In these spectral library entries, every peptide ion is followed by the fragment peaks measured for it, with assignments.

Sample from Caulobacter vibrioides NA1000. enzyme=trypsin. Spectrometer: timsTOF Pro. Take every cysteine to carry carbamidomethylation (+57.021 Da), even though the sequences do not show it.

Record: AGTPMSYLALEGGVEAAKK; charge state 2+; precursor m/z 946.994
346.247 (1.4) [y3], 369.185 (1.2),
387.161 (1.6), 411.193 (1.2),
417.278 (1.8) [y4], 430.212 (1.9) [a5],
432.208 (1.7), 435.186 (1.1),
453.213 (1.2), 458.207 (2.8) [b5],
479.188 (1.2), 482.783 (1.7),
488.257 (1.6), 508.773 (1.2),
526.274 (1.3), 527.232 (1.2) [b6-18],
528.297 (1.8) [y11-17^2], 563.240 (2.1),
565.286 (1.3), 577.296 (1.3),
599.755 (1.3), 646.396 (1.5),
662.299 (1.6), 679.810 (1.5),
686.129 (1.1), 690.308 (2.3),
706.368 (1.2), 717.993 (1.4),
739.830 (1.0), 741.420 (2.2) [y8-18],
759.344 (2.8), 759.428 (2.6) [y8],
759.447 (2.2), 762.339 (1.0),
804.384 (1.8), 821.365 (1.2),
821.388 (1.8) [b8], 828.724 (1.4),
864.456 (2.2), 873.957 (1.0) [b18^2],
882.950 (1.6), 882.973 (2.0) [y17^2],
888.478 (3.0) [y9], 888.506 (1.1),
903.484 (1.8), 937.953 (1.3),
937.983 (5.9) [parent-18^2], 948.959 (2.2),
990.501 (1.1), 1001.569 (3.4) [y10],
1072.605 (10.1) [y11], 1185.677 (1.2) [y12],
1663.873 (24.1) [y16], 1892.978 (100.0) [parent]
Assignment confidence: confident

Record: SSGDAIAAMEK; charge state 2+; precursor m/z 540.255
188.074 (6.5), 258.143 (7.0) [y2-18],
260.087 (20.7) [int SGD], 277.157 (4.9),
331.124 (6.5) [int SGDA], 338.122 (4.6),
341.113 (7.8), 347.113 (11.9) [b4],
353.185 (6.4), 358.163 (4.1),
372.150 (5.7), 372.196 (4.1),
382.132 (5.8), 383.120 (7.4),
383.135 (6.1), 399.143 (4.5),
400.153 (5.0) [b5-18], 401.148 (8.8),
402.215 (5.2), 404.170 (5.6),
404.625 (8.8), 407.200 (28.9) [y3],
408.610 (8.6), 418.158 (32.5) [b5],
426.188 (6.5), 426.633 (10.1),
428.218 (4.5), 428.257 (10.1),
444.210 (9.8) [y9-18^2], 445.205 (5.8),
450.202 (9.6), 458.731 (7.2),
460.102 (11.5), 467.676 (7.7),
468.159 (7.2), 472.190 (10.6),
478.217 (7.0), 478.237 (36.9) [y4],
480.248 (4.4), 480.686 (11.4),
489.218 (5.7), 498.285 (7.8),
499.252 (10.2), 501.202 (6.9),
503.241 (9.7), 504.661 (5.7),
510.207 (7.3), 516.248 (4.8),
525.216 (8.0), 531.736 (12.6) [parent-17^2],
533.088 (4.2), 534.273 (4.5),
542.246 (16.4), 549.240 (4.1),
549.270 (100.0) [y5], 553.292 (6.2),
555.298 (7.0), 556.773 (8.4),
566.258 (5.8), 592.185 (6.4),
601.213 (4.1), 602.305 (4.1),
603.055 (4.9), 603.339 (4.1),
613.294 (5.4), 631.270 (5.4),
662.328 (11.3), 662.350 (55.0) [y6],
664.358 (12.5), 669.860 (7.8),
672.337 (5.0), 679.389 (5.0),
679.806 (7.4), 691.319 (10.7),
715.313 (5.4), 724.332 (5.4),
727.088 (5.7), 733.387 (73.2) [y7],
735.397 (17.9), 760.362 (6.9),
783.365 (5.4), 830.405 (8.5) [y8-18],
831.375 (6.1) [y8-17], 838.385 (5.8),
847.410 (14.6), 850.403 (5.4),
851.355 (4.1), 887.443 (4.5) [y9-18],
905.377 (4.4), 905.442 (69.9) [y9],
906.154 (4.6), 908.439 (4.8),
910.239 (5.0), 919.492 (4.5),
939.521 (5.3), 974.464 (11.0) [y10-18],
975.454 (7.8) [y10-17], 984.446 (4.8),
992.466 (6.8) [y10], 1061.495 (50.0)
Assignment confidence: confident

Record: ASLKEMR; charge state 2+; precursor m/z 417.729
214.102 (1.2), 244.127 (1.1),
246.123 (1.8), 258.146 (1.5) [int KE],
282.143 (2.3), 282.151 (1.1) [y4^2],
282.162 (1.2), 286.139 (1.5),
289.139 (1.1), 306.160 (16.9) [y2],
343.236 (1.1), 350.692 (2.2),
350.701 (1.1), 357.157 (1.2),
364.199 (1.2), 367.209 (1.2),
371.177 (1.3), 371.233 (2.1),
378.195 (1.3), 382.154 (1.1),
387.208 (2.6), 389.179 (3.0),
393.179 (1.5), 395.712 (1.3),
396.718 (1.3), 400.166 (4.0),
400.258 (1.1) [b4], 402.158 (1.6),
402.240 (1.1), 406.223 (1.2),
407.203 (1.1), 408.722 (1.3) [parent-18^2],
435.184 (2.1), 435.199 (43.7) [y3],
445.187 (1.7), 458.263 (1.9) [int SLKE],
485.255 (1.1), 502.280 (1.1),
503.267 (2.5), 503.882 (1.2),
511.292 (1.1) [b5-18], 520.271 (1.2),
529.241 (2.4), 529.296 (1.6) [b5],
544.260 (1.5), 545.293 (1.2) [y4-18],
546.271 (7.0) [y4-17], 557.258 (1.2),
563.270 (2.1), 563.297 (100.0) [y4],
565.280 (10.2), 573.281 (3.4),
588.319 (1.2), 607.314 (1.0),
631.349 (1.3), 659.356 (6.1) [y5-17],
660.304 (1.1), 676.379 (28.8) [y5],
677.348 (1.3), 677.401 (2.7),
678.373 (2.8), 745.403 (1.5) [y6-18],
746.394 (3.2) [y6-17], 763.413 (27.1) [y6],
766.417 (1.3), 773.390 (1.1),
774.407 (1.1), 834.451 (11.8) [parent]
Assignment confidence: confident

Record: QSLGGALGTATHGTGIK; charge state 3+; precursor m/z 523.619
198.092 (5.9), 266.148 (6.6),
267.177 (7.6), 271.140 (7.3),
271.173 (5.7), 326.143 (6.4),
326.793 (6.2), 329.182 (6.8) [b3],
340.222 (5.5), 358.205 (6.6),
367.240 (13.9), 369.176 (10.1) [b4-17],
387.716 (7.2), 392.188 (7.8),
401.728 (6.1), 417.789 (5.7),
418.266 (11.3) [y4], 423.743 (5.2),
423.769 (11.5), 425.212 (15.1) [b5-18],
426.199 (12.2) [b5-17], 427.235 (5.7),
435.248 (8.8), 441.747 (7.5),
445.754 (6.9), 447.243 (7.9),
448.798 (5.5), 449.858 (5.5),
452.748 (9.6), 453.159 (8.1),
453.743 (6.2), 454.266 (5.2),
454.752 (8.5), 458.253 (5.1),
462.752 (6.1) [y10-18^2], 468.219 (5.7),
469.844 (7.6), 475.287 (42.3) [y5],
496.249 (21.9) [b6-18], 497.241 (14.4),
499.242 (6.3), 515.269 (6.6),
518.271 (5.1), 525.237 (6.9),
527.311 (6.0), 528.300 (31.3) [y11^2],
529.780 (6.5), 548.279 (7.8),
563.812 (5.5) [y12^2], 564.304 (8.3),
567.287 (5.5) [b13-18^2], 574.810 (6.9),
584.354 (7.8), 592.325 (15.5) [y13^2],
597.354 (7.1), 598.325 (6.8),
611.830 (5.3) [y14-18^2], 612.336 (13.9),
612.350 (14.8) [y6], 618.313 (5.4),
620.841 (24.8) [y14^2], 621.357 (6.5),
630.368 (8.5), 631.335 (5.9),
645.397 (62.2), 646.332 (9.7),
661.337 (5.3), 666.355 (7.7) [b8-18],
668.368 (6.8) [y15-18^2], 669.359 (5.5),
674.408 (7.2), 679.772 (6.2),
688.870 (16.4), 693.306 (7.6),
694.178 (5.3), 713.394 (12.7) [y7],
714.412 (8.8), 722.399 (5.9),
724.363 (5.6), 748.402 (7.6),
749.388 (8.5), 759.402 (7.2),
763.402 (5.3), 768.409 (6.8),
770.411 (19.5), 776.434 (50.3),
811.448 (6.2), 822.641 (6.1),
832.440 (20.4), 879.467 (7.2),
886.464 (35.5), 886.478 (43.3),
904.489 (16.8), 924.488 (6.7) [y10-18],
941.498 (35.5), 942.502 (100.0) [y10],
942.540 (5.5), 944.477 (11.4),
1240.654 (6.1) [y14], 1550.829 (51.6)
Assignment confidence: confident

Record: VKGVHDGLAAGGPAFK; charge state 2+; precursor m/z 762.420
313.184 (1.3), 462.271 (1.6) [y4],
521.324 (2.0) [b5], 576.319 (1.2) [y6],
636.346 (2.9) [b6], 712.893 (1.2) [y15^2],
718.389 (3.3) [y8], 733.352 (1.3),
806.454 (1.2) [b8], 888.498 (1.7) [y10],
1037.557 (1.1), 1062.574 (1.2) [b12],
1140.578 (3.3) [y12], 1230.656 (1.6) [b14],
1277.675 (1.6), 1296.671 (5.2) [y14],
1301.658 (1.5), 1425.775 (1.2),
1505.819 (3.0), 1522.900 (1.5),
1523.833 (100.0) [parent], 1525.713 (3.4)
Assignment confidence: confident